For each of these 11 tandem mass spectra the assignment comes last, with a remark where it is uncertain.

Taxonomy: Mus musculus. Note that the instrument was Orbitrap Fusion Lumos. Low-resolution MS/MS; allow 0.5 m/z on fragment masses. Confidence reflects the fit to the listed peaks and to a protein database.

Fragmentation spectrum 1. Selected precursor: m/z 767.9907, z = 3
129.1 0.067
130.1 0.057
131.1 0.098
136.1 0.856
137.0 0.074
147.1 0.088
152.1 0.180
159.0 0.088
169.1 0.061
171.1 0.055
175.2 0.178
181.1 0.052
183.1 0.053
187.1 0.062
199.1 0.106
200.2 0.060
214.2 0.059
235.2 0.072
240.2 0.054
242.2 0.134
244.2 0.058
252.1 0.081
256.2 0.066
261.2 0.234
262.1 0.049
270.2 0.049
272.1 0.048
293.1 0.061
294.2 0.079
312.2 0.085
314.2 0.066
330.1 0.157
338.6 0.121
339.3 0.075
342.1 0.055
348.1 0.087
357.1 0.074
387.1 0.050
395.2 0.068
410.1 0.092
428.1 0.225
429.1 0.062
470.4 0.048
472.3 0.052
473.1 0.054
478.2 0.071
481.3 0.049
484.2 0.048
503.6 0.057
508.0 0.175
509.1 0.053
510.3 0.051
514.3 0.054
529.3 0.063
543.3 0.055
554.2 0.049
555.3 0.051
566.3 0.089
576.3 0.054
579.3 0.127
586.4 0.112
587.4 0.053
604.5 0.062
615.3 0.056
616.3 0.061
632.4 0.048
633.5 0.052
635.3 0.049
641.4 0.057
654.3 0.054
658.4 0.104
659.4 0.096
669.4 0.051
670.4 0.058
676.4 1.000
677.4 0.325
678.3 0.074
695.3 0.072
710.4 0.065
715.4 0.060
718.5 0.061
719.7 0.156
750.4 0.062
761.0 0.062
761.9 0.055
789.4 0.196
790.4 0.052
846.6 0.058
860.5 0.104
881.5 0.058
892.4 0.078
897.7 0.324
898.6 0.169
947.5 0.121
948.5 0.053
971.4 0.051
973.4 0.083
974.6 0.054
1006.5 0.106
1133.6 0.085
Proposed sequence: LQDDADTDNT[Phospho]GESALPTMTAR, low, 60% or LQDDADT[Phospho]DNTGESALPTMTAR, very low, 35%
The doubt is over which residue is modified.
Marked peaks (top candidate):
* 175.2 = y(1)
* 478.2 = y(4)
* 579.3 = y(5)
* 676.4 = y(6)
* 338.6 = y(6)^2+
* 789.4 = y(7)
* 860.5 = y(8)
* 947.5 = y(9)
* 1133.6 = y(11)
* 973.4 = y(18)^2+
* 242.2 = b(2)
* 357.1 = b(3)
* 472.3 = b(4)
* 543.3 = b(5)
* 971.4 = b(9)-NH3
* 214.2 = a(2)
* 658.4 = b(6) or y(6)-H2O
* 677.4 = y(6) isotope
* 790.4 = y(7) isotope
* 948.5 = y(9) isotope

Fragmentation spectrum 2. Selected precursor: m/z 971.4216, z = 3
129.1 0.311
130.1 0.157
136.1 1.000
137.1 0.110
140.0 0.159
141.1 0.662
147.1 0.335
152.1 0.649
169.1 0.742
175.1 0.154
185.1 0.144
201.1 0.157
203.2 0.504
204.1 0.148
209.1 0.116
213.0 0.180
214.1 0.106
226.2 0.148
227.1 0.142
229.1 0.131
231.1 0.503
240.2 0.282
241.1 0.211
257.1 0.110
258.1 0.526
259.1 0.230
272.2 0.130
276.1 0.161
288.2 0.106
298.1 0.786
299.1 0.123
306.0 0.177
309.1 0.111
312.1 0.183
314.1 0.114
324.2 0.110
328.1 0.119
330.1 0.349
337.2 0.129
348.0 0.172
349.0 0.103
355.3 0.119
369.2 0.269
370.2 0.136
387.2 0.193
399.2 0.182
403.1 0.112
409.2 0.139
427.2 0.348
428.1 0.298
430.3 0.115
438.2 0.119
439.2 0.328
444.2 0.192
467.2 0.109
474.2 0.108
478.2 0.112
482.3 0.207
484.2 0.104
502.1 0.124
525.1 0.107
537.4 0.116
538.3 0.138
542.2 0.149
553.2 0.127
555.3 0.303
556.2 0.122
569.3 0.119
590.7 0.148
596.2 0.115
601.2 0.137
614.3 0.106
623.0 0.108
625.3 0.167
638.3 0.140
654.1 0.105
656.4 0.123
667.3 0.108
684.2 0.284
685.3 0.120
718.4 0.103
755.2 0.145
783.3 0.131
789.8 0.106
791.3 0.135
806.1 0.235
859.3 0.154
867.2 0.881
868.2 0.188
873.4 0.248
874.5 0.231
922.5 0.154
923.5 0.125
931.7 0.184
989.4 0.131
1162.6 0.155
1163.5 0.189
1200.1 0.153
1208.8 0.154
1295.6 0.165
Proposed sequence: TEPAPAEEQEPAEGT[Phospho]DQARLSADYEK, medium, 80% or TEPAPAEEQEPAEGTDQARLS[Phospho]ADYEK, very low, 20%
The doubt is over which residue is modified.
Marked peaks (top candidate):
* 147.1 = y(1)
* 276.1 = y(2)
* 439.2 = y(3)
* 625.3 = y(5)
* 1295.6 = y(11)
* 555.3 = y(14)^3+
* 231.1 = b(2)
* 328.1 = b(3)
* 399.2 = b(4)
* 129.1 = y(1)-H2O
* 1163.5 = y(10)-NH3
* 213.0 = b(2)-H2O
* 478.2 = b(5)-H2O
* 203.2 = a(2)
* 1162.6 = y(10)-H2O or b(11)-NH3
* 136.1 = immonium Y

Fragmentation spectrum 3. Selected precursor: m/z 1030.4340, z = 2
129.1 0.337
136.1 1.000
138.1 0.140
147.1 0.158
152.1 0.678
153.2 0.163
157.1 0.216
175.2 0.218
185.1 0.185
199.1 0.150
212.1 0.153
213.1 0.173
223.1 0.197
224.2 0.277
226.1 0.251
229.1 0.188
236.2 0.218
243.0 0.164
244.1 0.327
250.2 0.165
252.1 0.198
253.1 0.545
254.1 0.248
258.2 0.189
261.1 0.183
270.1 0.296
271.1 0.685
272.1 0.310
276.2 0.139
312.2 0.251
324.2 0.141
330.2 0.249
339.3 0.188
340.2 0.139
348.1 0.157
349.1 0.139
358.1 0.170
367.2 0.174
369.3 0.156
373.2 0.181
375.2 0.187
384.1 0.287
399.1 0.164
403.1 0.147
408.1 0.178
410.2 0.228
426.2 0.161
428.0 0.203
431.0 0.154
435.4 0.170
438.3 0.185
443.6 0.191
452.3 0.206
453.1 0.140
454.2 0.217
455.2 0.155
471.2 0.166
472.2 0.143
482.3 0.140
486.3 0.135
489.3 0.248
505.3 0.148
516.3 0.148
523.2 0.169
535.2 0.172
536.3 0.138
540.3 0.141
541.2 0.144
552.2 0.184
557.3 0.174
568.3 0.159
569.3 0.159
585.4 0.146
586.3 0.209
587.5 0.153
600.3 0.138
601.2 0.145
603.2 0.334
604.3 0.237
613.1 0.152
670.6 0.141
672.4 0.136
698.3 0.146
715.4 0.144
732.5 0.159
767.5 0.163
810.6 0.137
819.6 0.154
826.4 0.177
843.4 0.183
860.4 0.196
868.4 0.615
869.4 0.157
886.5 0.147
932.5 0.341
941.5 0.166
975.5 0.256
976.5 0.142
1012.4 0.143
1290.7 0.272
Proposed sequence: not identified

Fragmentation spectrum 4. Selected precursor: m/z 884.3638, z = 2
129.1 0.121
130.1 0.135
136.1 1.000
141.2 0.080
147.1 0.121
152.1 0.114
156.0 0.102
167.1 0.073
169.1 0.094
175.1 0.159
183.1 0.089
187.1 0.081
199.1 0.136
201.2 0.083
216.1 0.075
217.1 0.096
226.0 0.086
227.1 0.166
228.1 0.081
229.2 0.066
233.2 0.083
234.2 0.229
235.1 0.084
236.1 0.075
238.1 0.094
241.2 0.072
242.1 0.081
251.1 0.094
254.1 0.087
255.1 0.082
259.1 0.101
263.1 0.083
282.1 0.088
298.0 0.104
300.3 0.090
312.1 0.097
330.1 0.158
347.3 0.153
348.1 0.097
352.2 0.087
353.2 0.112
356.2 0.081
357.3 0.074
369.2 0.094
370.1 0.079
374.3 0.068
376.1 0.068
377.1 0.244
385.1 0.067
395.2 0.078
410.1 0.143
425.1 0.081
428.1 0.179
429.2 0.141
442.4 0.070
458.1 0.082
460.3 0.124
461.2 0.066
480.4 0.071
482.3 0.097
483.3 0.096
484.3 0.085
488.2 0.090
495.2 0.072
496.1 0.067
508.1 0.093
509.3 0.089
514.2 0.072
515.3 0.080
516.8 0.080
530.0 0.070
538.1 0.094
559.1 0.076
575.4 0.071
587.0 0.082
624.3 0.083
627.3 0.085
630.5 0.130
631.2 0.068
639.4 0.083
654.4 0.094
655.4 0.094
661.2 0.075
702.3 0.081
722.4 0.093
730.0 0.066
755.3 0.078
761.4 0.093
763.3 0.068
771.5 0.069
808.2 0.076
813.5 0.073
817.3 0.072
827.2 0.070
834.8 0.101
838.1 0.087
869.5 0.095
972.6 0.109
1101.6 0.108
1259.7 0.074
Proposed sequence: no peptide assigned

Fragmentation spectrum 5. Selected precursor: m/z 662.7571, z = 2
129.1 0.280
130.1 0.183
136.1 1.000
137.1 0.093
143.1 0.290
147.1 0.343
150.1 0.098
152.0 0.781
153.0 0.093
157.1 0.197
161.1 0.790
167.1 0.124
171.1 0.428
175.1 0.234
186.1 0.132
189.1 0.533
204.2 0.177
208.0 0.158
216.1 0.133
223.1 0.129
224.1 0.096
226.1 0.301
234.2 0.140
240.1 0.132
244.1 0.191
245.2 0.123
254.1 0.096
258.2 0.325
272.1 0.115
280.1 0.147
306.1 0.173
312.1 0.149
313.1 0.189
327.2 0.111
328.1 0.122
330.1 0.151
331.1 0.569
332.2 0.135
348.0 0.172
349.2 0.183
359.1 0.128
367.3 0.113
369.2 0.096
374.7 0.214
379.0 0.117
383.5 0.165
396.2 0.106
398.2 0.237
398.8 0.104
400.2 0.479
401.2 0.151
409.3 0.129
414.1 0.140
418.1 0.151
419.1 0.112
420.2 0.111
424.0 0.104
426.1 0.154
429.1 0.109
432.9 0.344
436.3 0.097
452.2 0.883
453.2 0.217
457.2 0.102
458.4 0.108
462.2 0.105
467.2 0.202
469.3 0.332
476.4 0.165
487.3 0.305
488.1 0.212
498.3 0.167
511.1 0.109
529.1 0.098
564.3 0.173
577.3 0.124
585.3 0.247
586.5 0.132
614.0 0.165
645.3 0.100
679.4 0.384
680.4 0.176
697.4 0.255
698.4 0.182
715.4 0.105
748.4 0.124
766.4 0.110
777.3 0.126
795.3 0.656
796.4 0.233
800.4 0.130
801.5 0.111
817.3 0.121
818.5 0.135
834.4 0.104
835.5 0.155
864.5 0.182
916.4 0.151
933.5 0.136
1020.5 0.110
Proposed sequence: TSSSS[Phospho]PLSS[Phospho]PSK, low, 60% or TSSSS[Phospho]PLS[Phospho]SPSK, very low, 20% or TSS[Phospho]SSPLSS[Phospho]PSK, very low, 5%
The doubt is over which residue is modified.
Marked peaks (top candidate):
* 147.1 = y(1)
* 234.2 = y(2)
* 331.1 = y(3)
* 585.3 = y(5)
* 795.3 = y(7)
* 398.2 = y(7)^2+
* 189.1 = b(2)
* 129.1 = y(1)-H2O
* 216.1 = y(2)-H2O
* 313.1 = y(3)-H2O
* 400.2 = y(4)-H3PO4
* 487.3 = y(5)-H3PO4
* 697.4 = y(7)-H3PO4
* 777.3 = y(7)-H2O
* 432.9 = y(8)-H3PO4^2+
* 171.1 = b(2)-H2O
* 258.2 = b(3)-H2O
* 529.1 = b(6)-H3PO4
* 161.1 = a(2)
* 614.0 = prec-H3PO4^2+
* 401.2 = y(4)-H3PO4 isotope
* 796.4 = y(7) isotope

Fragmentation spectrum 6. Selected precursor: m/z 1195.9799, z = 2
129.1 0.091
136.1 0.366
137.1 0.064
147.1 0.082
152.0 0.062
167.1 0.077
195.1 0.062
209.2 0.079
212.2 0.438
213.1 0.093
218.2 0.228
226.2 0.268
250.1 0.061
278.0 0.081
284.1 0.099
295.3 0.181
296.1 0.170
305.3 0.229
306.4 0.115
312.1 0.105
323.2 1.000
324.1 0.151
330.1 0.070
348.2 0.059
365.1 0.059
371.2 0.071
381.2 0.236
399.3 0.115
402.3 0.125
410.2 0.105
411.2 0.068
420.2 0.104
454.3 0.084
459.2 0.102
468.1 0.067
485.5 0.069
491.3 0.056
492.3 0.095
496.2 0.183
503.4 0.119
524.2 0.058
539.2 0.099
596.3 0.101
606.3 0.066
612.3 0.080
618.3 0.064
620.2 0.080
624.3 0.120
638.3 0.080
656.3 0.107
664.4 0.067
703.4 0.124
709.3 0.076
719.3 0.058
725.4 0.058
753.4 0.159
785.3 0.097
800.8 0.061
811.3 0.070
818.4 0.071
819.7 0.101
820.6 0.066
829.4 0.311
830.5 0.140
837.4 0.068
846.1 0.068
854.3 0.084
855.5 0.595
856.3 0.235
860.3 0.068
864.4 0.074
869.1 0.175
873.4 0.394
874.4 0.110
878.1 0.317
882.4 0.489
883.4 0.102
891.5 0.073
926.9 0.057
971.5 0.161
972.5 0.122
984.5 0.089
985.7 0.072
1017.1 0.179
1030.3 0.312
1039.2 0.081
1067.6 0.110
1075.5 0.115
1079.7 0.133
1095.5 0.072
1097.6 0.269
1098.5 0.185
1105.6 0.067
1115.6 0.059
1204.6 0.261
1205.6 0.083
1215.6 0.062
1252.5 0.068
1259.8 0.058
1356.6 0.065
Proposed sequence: ESPPQPPADDGAEEPGSET[Phospho]SDAK, low, 60% or ESPPQPPADDGAEEPGS[Phospho]ETSDAK, very low, 25% or ESPPQPPADDGAEEPGSETS[Phospho]DAK, very low, 10%
The doubt is over which residue is modified.
Marked peaks (top candidate):
* 147.1 = y(1)
* 218.2 = y(2)
* 420.2 = y(4)
* 971.5 = y(9)
* 926.9 = y(18)^2+
* 539.2 = b(5)
* 129.1 = y(1)-H2O
* 402.3 = y(4)-H2O
* 503.4 = y(5)-H3PO4
* 719.3 = y(7)-H3PO4
* 873.4 = y(9)-H3PO4
* 829.4 = y(17)-H3PO4^2+
* 618.3 = b(6)-H2O
* 891.5 = a(9)
* 878.1 = y(18)-H3PO4^2+ or y(17)^2+
* 1039.2 = y(21)-H3PO4^2+ or y(20)^2+
* 972.5 = y(9) isotope

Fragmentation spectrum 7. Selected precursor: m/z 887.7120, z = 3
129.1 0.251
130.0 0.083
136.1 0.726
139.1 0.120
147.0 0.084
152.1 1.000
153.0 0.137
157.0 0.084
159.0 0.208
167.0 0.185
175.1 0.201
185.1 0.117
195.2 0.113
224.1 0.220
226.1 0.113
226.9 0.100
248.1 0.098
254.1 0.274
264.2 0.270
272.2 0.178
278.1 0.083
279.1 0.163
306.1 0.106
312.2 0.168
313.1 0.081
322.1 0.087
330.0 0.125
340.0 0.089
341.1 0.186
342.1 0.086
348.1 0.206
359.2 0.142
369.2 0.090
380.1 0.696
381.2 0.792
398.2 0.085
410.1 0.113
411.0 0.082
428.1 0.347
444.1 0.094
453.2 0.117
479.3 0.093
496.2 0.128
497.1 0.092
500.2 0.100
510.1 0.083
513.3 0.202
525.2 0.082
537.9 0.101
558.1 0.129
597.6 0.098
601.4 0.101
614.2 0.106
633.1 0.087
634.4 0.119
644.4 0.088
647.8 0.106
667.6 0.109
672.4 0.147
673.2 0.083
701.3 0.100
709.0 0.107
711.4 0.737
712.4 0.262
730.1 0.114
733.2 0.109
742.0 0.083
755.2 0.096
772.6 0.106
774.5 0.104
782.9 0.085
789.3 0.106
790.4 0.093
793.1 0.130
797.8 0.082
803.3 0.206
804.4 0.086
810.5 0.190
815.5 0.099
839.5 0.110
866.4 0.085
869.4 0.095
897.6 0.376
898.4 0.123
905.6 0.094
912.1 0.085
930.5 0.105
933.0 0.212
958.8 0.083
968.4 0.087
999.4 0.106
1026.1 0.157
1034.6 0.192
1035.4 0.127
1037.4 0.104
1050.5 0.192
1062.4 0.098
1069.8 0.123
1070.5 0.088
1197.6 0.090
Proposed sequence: ATS[Phospho]PSSSVSGDFDDGHHSVPTPGPSR, medium, 75% or AT[Phospho]SPSSSVSGDFDDGHHSVPTPGPSR, very low, 15%
The doubt is over which residue is modified.
Marked peaks (top candidate):
* 175.1 = y(1)
* 359.2 = y(3)
* 711.4 = y(7)
* 810.5 = y(8)
* 897.6 = y(9)
* 1034.6 = y(10)
* 672.4 = y(13)^2+
* 730.1 = y(14)^2+
* 803.3 = y(15)^2+
* 933.0 = y(18)^2+
* 1069.8 = y(21)^2+
* 340.0 = b(3)
* 398.2 = y(4)-H2O
* 322.1 = b(3)-H2O
* 496.2 = a(5) or y(5)-NH3
* 513.3 = y(5) or b(6)-H3PO4
* 1026.1 = y(20)^2+ or b(21)-H3PO4^2+
* 712.4 = y(7) isotope
* 898.4 = y(9) isotope
* 1035.4 = y(10) isotope

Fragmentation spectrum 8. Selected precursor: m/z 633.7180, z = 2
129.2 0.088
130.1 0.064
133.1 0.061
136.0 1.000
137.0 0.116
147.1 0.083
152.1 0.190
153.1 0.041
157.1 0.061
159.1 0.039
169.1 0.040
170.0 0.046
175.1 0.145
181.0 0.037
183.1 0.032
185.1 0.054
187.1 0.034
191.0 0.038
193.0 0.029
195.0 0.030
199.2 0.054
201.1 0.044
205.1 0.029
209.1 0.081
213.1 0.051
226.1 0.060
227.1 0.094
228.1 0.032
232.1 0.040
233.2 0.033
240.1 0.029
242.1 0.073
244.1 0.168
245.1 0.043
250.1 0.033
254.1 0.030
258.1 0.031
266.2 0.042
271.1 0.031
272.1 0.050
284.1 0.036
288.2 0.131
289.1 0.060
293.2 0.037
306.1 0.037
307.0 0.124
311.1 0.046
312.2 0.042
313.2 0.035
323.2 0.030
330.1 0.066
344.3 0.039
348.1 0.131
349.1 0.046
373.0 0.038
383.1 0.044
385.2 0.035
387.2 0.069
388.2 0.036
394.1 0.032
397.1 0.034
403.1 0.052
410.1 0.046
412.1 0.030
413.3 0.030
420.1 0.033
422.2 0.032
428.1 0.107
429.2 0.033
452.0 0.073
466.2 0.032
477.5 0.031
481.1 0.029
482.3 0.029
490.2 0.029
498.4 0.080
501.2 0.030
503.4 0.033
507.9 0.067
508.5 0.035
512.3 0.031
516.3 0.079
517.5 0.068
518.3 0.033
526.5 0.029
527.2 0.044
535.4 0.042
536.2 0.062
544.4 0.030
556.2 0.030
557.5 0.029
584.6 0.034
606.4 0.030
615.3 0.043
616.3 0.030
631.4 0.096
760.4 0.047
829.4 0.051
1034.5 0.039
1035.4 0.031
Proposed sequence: unidentified

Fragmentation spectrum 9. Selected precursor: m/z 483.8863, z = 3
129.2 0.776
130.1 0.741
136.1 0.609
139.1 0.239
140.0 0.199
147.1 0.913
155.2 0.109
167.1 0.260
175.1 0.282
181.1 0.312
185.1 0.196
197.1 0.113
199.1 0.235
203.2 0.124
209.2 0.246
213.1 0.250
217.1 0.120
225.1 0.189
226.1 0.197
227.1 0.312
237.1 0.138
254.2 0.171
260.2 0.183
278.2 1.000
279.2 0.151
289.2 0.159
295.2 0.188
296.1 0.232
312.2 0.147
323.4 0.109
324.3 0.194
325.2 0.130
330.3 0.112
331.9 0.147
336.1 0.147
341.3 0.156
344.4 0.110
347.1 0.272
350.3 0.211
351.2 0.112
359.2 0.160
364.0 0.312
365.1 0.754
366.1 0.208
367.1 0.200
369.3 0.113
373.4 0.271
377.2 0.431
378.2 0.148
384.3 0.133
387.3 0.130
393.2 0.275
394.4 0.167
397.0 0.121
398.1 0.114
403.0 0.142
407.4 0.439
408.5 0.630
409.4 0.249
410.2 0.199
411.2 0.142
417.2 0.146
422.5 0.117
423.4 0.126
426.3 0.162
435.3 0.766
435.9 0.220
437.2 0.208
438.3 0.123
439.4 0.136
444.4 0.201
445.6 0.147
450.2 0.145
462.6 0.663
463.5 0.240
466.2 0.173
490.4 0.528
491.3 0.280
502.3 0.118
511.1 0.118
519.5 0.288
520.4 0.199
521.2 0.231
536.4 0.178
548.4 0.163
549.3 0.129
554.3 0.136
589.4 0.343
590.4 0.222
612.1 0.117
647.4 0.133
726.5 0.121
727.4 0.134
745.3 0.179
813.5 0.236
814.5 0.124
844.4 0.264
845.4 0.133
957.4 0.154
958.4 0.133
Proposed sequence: EDS[Phospho]PQSHVLVMK, fairly high, 85% or EDSPQS[Phospho]HVLVMK, very low, 10%
The doubt is over which residue is modified.
Modifications: phosphorylation on S3 | Calculated monoisotopic mass: 1448.6371 Da
Marked peaks (top candidate):
* 147.1 = y(1)
* 278.2 = y(2)
* 377.2 = y(3)
* 490.4 = y(4)
* 589.4 = y(5)
* 726.5 = y(6)
* 364.0 = y(6)^2+
* 813.5 = y(7)
* 407.4 = y(7)^2+
* 129.2 = y(1)-H2O
* 260.2 = y(2)-H2O
* 359.2 = y(3)-H2O
* 227.1 = b(2)-H2O
* 217.1 = a(2)
* 378.2 = y(3) isotope
* 814.5 = y(7) isotope

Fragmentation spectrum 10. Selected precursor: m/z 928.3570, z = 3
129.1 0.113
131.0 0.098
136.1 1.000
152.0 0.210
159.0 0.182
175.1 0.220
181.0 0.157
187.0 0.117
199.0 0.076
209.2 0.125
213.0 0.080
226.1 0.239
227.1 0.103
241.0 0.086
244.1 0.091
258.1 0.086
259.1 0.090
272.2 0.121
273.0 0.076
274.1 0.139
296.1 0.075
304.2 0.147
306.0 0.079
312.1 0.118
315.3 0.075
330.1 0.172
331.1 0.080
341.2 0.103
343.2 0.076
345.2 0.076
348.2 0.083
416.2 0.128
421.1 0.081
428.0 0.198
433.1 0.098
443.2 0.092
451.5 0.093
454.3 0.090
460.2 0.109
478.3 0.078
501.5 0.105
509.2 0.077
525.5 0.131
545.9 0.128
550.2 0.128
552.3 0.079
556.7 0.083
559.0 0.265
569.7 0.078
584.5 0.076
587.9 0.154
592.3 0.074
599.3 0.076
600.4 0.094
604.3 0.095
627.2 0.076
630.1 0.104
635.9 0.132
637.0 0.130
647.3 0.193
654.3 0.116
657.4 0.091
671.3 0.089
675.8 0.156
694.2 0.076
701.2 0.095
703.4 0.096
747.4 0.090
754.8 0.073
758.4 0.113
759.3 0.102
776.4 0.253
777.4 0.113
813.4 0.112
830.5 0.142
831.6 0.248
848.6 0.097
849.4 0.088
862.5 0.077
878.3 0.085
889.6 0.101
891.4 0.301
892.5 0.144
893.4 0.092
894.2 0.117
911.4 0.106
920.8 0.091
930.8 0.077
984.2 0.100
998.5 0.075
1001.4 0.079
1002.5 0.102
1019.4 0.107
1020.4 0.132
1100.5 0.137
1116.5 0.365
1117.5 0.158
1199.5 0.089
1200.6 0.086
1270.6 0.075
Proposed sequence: SADAGS[Phospho]QKDSDDSAAT[Phospho]PQDETIEER, low, 50% or SADAGSQKDSDDS[Phospho]AAT[Phospho]PQDETIEER, very low, 25% or SADAGSQKDS[Phospho]DDSAAT[Phospho]PQDETIEER, very low, 15%
The doubt is over which residue is modified.
Marked peaks (top candidate):
* 175.1 = y(1)
* 304.2 = y(2)
* 433.1 = y(3)
* 647.3 = y(5)
* 776.4 = y(6)
* 891.4 = y(7)
* 1019.4 = y(8)
* 1116.5 = y(9)
* 559.0 = y(9)^2+
* 159.0 = b(2)
* 274.1 = b(3)
* 345.2 = b(4)
* 416.2 = y(3)-NH3
* 758.4 = y(6)-H2O
* 1001.4 = y(8)-H2O
* 1199.5 = y(10)-H3PO4
* 1270.6 = y(11)-H3PO4
* 754.8 = y(13)-H2O^2+
* 930.8 = y(17)-H3PO4^2+
* 599.3 = b(7)-H3PO4
* 131.0 = a(2)
* 777.4 = y(6) isotope
* 892.5 = y(7) isotope
* 1117.5 = y(9) isotope

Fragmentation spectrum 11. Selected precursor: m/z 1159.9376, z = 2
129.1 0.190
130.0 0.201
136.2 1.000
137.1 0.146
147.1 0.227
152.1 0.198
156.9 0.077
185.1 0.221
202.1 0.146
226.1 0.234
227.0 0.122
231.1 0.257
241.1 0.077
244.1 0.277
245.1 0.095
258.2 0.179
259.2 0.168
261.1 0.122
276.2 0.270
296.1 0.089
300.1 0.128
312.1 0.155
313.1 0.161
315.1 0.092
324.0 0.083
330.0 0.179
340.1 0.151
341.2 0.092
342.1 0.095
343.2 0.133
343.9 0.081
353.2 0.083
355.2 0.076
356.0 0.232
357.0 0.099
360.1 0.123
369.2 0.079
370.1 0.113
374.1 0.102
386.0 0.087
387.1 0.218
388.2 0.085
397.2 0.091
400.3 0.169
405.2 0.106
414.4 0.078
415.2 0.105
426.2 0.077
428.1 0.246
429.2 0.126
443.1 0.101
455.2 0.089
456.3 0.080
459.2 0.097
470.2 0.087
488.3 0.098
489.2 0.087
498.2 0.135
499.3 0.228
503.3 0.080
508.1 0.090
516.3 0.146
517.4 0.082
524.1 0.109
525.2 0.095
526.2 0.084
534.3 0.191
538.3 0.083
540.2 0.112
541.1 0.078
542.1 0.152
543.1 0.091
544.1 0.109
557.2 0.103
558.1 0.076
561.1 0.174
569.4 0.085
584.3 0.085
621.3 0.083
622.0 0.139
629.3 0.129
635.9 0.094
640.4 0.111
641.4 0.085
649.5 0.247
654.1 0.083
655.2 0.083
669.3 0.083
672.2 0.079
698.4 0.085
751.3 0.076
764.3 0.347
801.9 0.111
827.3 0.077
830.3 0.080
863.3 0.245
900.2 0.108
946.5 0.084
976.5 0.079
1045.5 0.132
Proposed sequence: DDSNEEENKDS[Phospho]LVDDEEEK, fairly high, 95%
Modifications: phosphorylation on S11 | Calculated monoisotopic mass: 2317.8595 Da
Marked peaks:
* 147.1 = y(1)
* 276.2 = y(2)
* 405.2 = y(3)
* 534.3 = y(4)
* 764.3 = y(6)
* 863.3 = y(7)
* 976.5 = y(8)
* 751.3 = y(12)^2+
* 231.1 = b(2)
* 561.1 = b(5)
* 129.1 = y(1)-H2O
* 258.2 = y(2)-H2O
* 1045.5 = y(9)-H3PO4
* 300.1 = b(3)-H2O
* 415.2 = b(4)-NH3
* 544.1 = b(5)-NH3
* 672.2 = b(6)-H2O